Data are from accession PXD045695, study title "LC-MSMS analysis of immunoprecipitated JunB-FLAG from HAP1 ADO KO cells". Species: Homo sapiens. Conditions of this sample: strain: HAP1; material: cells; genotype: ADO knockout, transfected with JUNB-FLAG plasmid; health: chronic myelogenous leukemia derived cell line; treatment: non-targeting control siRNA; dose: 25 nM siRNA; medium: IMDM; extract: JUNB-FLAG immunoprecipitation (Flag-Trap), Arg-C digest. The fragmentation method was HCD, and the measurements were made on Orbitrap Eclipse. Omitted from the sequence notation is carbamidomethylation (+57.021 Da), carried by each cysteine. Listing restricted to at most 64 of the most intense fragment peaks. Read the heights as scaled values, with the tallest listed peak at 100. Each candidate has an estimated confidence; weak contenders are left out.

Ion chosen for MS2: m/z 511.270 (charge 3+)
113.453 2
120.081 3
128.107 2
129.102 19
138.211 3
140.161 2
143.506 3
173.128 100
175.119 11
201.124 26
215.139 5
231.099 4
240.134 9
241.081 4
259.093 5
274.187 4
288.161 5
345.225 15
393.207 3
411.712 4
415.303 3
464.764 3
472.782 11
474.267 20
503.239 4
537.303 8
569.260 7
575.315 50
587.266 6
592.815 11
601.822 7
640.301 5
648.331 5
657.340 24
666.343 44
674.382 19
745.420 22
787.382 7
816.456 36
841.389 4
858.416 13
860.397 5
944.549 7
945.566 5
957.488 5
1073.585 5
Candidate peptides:
#1 SLEEEKAAVTEAVR [99%]
Theoretical neutral mass: 1530.7890 Da
Intensity explained: 83%
Bond coverage: 12 of 13
Observed mass: 1530.788 Da
Fragment matches: 173.128 -> a2+, 175.119 -> y1+, 201.124 -> b2+, 231.099 -> internal TE, 241.081 -> internal EE-H2O, 259.093 -> internal EE, 274.187 -> y2+, 288.161 -> y5++, 345.225 -> y3+, 472.782 -> y9++, 474.267 -> y4+, 537.303 -> y10++, 575.315 -> y5+, 592.815 -> y11-H2O++, 601.822 -> y11++, 657.340 -> y12-H2O++, 666.343 -> y12++, 674.382 -> y6+, 745.420 -> y7+, 787.382 -> b7+, 816.456 -> y8+, 841.389 -> b8-NH3+, 858.416 -> b8+, 944.549 -> y9+, 957.488 -> b9+, 1073.585 -> y10+